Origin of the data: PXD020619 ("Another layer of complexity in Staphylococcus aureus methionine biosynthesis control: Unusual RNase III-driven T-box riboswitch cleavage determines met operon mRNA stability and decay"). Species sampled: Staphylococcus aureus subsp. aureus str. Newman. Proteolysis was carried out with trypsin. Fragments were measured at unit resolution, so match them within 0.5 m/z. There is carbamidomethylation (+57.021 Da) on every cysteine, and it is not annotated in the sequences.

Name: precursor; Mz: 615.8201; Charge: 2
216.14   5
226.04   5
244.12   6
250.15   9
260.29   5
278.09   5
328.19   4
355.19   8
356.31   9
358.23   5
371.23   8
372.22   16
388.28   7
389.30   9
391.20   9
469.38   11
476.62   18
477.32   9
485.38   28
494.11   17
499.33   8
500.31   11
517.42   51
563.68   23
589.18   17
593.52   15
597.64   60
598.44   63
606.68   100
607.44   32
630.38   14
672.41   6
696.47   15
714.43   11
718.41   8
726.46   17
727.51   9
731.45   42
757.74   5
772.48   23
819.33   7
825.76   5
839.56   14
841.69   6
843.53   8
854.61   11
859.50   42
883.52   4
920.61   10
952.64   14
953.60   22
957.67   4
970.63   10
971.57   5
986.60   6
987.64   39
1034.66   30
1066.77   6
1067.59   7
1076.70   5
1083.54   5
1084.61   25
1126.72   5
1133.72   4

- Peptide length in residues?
  10 amino acid residues.

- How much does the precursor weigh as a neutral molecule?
  With 1.00728 as the proton mass, (m/z − 1.00728) × 2 = 1229.626 Da.

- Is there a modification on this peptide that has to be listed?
  None to report.

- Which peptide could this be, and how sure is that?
  #1 NEQQTIEQIK, probability 99%

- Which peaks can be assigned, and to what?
  216.14 → a2
226.04 → b2-18
244.12 → b2
260.29 → y2
355.19 → b3-17
371.23 → y3-17
372.22 → b3
388.28 → y3
485.38 → y8-18^2
499.33 → y4-18
500.31 → b4
517.42 → y4
606.68 → prec-18^2
630.38 → y5
696.47 → b6-18
714.43 → b6
731.45 → y6
843.53 → b7
859.50 → y7
970.63 → y8-17
987.64 → y8
1067.59 → b9-17
1084.61 → b9

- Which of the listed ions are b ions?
  b2, b3, b4, b6, b7 and b9.

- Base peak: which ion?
  m/z 606.68: prec-18^2, the whole peptide after loss of water.

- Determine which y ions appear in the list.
  y2, y3, y4, y5, y6, y7 and y8.